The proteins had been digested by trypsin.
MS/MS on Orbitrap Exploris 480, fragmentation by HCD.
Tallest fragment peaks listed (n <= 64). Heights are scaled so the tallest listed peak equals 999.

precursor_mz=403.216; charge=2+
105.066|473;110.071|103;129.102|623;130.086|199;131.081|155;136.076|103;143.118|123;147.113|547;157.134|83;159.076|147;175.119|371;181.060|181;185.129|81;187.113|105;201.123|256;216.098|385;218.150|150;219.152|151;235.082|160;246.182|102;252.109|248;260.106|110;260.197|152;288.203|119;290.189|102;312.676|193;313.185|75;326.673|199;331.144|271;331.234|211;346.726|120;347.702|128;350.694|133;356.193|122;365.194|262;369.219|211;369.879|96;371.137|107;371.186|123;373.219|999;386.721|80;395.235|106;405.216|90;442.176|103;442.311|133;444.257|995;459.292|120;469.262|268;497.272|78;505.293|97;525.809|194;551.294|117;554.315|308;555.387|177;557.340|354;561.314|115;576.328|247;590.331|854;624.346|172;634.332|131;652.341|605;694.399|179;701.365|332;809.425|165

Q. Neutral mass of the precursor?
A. Evaluating 2 × (m/z − 1.00728) gives 804.417 Da.

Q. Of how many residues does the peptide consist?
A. It contains 7 residues.

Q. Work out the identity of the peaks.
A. y1-H2O (129.102) | y1-NH3 (130.086) | y1 (147.113) | b2 (216.098) | y2 (260.197) | y3 (331.234) | y4 (459.292) | y5 (590.331) | y6-NH3 (701.365)

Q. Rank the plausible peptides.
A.
1. SQMQALK - 99%
Likely also present: TGLKDHLAPTR/3 at m/z 403.56, with b2 (159.076) | y1 (175.119) | y3 (373.219) | y4 (444.257) | y5 (557.340) | b6 (652.341) | y6 (694.399) | y7 (809.425)